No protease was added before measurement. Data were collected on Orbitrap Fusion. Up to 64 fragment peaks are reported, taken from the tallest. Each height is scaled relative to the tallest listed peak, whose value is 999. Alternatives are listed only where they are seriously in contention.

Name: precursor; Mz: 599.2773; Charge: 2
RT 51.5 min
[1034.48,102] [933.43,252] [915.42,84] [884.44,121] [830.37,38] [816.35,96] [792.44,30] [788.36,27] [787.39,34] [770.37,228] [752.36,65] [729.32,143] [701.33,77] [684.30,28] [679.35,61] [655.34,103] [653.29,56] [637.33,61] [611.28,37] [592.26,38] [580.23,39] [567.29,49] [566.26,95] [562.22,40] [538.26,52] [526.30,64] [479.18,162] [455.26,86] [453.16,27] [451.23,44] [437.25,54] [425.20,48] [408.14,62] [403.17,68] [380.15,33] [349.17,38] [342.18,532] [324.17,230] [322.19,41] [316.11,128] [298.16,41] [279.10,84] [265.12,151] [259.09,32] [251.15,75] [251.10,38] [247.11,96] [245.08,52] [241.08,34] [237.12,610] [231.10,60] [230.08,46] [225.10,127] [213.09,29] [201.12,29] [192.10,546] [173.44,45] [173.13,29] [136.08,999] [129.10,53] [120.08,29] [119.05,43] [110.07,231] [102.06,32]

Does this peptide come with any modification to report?
No reportable modification.

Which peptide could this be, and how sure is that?
YTYDEAIHSV
Conf.: confident, 99%
Other possibilities: n/a

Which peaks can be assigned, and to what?
136.08 imm Y; 237.12 a2; 342.18 y3; 933.43 y8; 110.07 imm H; 324.17 y3-H2O; 770.37 y7; 479.18 int YDEA; 265.12 b2; 316.11 int DEA; 225.10 int HS; 655.34 y6; 1034.48 y9; 247.11 b2-H2O; 455.26 y4; 279.10 int YD; 915.42 y8-H2O; 251.15 int IH; 752.36 y7-H2O; 526.30 y5; 408.14 int YDE; 637.33 y6-H2O; 437.25 y4-H2O; 245.08 int DE; 451.23 int EAIH; 322.19 int AIH; 251.10 int YD-CO; 380.15 int TYD; 102.06 imm E

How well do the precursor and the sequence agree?
Theory gives m/z 599.2748; the error is then +4.2 ppm.